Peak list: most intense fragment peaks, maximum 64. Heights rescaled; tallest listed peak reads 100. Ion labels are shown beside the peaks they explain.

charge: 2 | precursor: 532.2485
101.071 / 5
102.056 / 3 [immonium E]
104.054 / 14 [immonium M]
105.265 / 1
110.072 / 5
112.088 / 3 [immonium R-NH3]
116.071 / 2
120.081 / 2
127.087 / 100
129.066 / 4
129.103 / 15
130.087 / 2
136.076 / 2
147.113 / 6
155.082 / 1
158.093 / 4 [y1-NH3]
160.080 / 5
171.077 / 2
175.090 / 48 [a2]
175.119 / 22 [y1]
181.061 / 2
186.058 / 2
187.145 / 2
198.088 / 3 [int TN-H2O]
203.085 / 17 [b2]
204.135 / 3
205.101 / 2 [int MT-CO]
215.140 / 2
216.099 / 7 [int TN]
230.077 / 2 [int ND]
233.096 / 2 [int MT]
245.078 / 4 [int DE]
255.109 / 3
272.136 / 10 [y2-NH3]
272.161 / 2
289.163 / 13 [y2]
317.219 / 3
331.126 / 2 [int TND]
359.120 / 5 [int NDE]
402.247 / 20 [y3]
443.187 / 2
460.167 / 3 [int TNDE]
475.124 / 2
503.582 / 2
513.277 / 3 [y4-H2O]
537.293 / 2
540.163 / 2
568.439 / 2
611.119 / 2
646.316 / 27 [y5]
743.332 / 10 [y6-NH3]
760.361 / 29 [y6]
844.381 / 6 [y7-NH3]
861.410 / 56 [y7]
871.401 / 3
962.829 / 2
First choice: AMTNDEINR
Posterior probability: 99%
PTMs: none; Formula: C41H70N14O17S; Calculated mass: 1062.4764 Da; Precursor mass error: +5.7 ppm; Intensity explained: 62%; Protein match: DEAD/DEAH box helicase (FUT82_12490, A0AAE6M970); Neutral mass: 1062.482 Da; Residues whose order the peaks leave open: A1-M2, D5-E6

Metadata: The sample: material: cell pellet. The peptides result from digestion with trypsin. The instrument in this experiment was Q Exactive.